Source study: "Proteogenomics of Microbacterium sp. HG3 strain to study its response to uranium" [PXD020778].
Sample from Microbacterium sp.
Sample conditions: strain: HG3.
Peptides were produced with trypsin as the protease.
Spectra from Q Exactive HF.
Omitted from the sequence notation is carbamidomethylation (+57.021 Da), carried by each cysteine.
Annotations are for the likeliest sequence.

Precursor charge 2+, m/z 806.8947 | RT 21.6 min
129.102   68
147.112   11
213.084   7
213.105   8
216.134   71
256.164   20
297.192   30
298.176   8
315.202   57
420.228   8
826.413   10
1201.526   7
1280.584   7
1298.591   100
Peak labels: 147.112 = y1 +K | 420.228 = y3 +CL | 826.413 = y7 | 1201.526 = y10 +SCQ | 1298.591 = y11 +P | 216.134 = b2 +SK | 315.202 = b3 +V | 129.102 = y1-H2O | 1280.584 = y11-H2O | 297.192 = b3-H2O | 298.176 = b3-NH3
What it could be:
  SKVPSCQSGYVCLK (confidence 90%)
Mods: only the fixed ones; Molecular formula: C68H113N19O22S2; Monoisotopic mass: 1611.7749 Da; Precursor error: -0.0 ppm; Backbone bonds with an ion: 6 of 13; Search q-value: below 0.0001; Residues the ladder does not order: S1-K2, S5-Q7, S8-V11, C12-L13